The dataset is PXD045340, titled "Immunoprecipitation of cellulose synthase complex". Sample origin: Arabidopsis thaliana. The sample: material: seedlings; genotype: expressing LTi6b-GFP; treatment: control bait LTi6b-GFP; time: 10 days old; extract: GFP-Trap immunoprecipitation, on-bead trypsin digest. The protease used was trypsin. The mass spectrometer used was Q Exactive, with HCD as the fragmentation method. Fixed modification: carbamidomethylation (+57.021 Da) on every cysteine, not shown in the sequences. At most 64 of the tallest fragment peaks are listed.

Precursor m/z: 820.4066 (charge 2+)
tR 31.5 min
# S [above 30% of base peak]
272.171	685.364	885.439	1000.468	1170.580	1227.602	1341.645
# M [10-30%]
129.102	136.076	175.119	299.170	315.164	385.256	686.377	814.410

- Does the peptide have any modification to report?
  No.

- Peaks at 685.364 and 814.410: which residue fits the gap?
  The spacing of 129.046 matches glutamate (E), whose residue mass is 129.043.

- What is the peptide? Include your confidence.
  1) LGQNGGLDAEGNELPR [99%]

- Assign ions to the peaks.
  685.364 (y6), 885.439 (y8), 272.171 (y2), 1000.468 (y9), 1170.580 (y11), 1227.602 (y12), 1341.645 (y13), 814.410 (y7), 175.119 (y1), 385.256 (y3), 299.170 (b3)

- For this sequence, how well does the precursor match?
  We calculate m/z 820.4054, so the error is +1.5 ppm.

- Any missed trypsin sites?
  None present.